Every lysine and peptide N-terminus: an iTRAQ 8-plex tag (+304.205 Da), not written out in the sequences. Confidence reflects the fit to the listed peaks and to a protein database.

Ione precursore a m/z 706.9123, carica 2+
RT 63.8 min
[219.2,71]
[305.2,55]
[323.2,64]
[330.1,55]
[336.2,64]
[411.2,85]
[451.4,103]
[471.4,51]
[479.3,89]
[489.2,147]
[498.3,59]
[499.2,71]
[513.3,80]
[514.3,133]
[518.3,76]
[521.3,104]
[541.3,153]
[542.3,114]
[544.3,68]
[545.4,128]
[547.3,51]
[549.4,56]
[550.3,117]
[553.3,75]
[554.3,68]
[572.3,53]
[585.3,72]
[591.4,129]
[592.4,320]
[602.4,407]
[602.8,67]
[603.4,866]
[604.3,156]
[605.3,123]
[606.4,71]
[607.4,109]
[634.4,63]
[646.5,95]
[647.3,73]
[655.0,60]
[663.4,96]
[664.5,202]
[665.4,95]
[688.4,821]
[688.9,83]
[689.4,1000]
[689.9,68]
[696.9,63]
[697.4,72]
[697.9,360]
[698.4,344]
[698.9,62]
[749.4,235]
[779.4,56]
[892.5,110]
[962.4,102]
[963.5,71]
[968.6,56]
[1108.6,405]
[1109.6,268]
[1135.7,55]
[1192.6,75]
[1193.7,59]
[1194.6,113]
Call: SEIDNVK, 95%
PTMs: only the fixed ones
Elemental formula: C47[13C]14H105N15[15N]2O20
Calculated mass: 1411.8132 Da
Explained intensity: 18%
Cleavages seen: 5 of 6
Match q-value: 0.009
Source protein: Keratin, type II cytoskeletal 1 (KRT1, P04264)
Protein's organism: Homo sapiens
Neutral mass: 1411.810 Da
Stretches of unproven order: S1-E2
Peak identities:
451.4 y1
550.3 y2
664.5 y3
779.4 y4
892.5 y5
521.3 b2
634.4 b3
749.4 b4
962.4 b6
646.5 y3-18
697.9 p-18^2
665.4 y3 M+1
963.5 b6 M+1

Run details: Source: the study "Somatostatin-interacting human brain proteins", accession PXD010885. The sample under study is from Homo sapiens. The sample was digested using trypsin. The measurements used Orbitrap Fusion ETD as the mass spectrometer and CID for fragmentation. Fragment masses are of low resolution, good to about 0.5 m/z.